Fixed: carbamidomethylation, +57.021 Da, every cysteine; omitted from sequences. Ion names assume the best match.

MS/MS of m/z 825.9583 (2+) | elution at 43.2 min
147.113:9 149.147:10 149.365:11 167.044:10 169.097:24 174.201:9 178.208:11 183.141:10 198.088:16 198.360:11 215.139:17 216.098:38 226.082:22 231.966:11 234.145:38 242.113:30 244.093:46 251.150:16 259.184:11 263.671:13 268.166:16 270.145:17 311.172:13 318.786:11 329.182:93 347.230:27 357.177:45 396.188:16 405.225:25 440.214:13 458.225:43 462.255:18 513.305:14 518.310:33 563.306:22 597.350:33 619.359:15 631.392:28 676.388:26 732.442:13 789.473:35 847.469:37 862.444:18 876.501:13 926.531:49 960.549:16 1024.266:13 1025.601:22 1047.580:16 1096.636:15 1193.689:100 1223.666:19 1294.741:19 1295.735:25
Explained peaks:
147.11  y(1) +K
234.15  y(2) +S
347.23  y(3) +L
462.26  y(4) +D
563.31  y(5) +T
676.39  y(6) +I
789.47  y(7) +I
926.53  y(8) +H
1025.60  y(9) +V
513.31  y(9)^2
1096.64  y(10) +A
1193.69  y(11) +P
597.35  y(11)^2
1294.74  y(12) +T
244.09  b(2) +[Formyl]-TN
357.18  b(3) +I
458.23  b(4) +T
862.44  b(8)
226.08  b(2)-H2O
440.21  b(4)-H2O
216.10  a(2)
329.18  a(3)
169.10  internal PA
215.14  internal IT
251.15  internal HI
268.17  internal PAV
270.15  internal TPA
405.23  internal PAVH
518.31  internal PAVHI
631.39  internal PAVHII
1295.74  y(12) iso1
Candidate: [Formyl]-TNITPAVHIITDLSK
Conf.: probable, 90%
Mods: formylation on the N-terminus; Molecular formula: C73H123N19O24; Monoisotopic mass: 1649.8988 Da; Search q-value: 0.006; Protein: Hypothetical lipoprotein (Fjoh_5006, A5F9W8); Residues: 205-219; Taxon: Flavobacterium johnsoniae

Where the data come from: The sample was prepared from Flavobacterium johnsoniae UW101. The sample: strain: UW101; extract: SDS-PAGE gel bands, trypsin digest. Proteins were subjected to digestion with trypsin. The spectra were recorded on Orbitrap Fusion Lumos.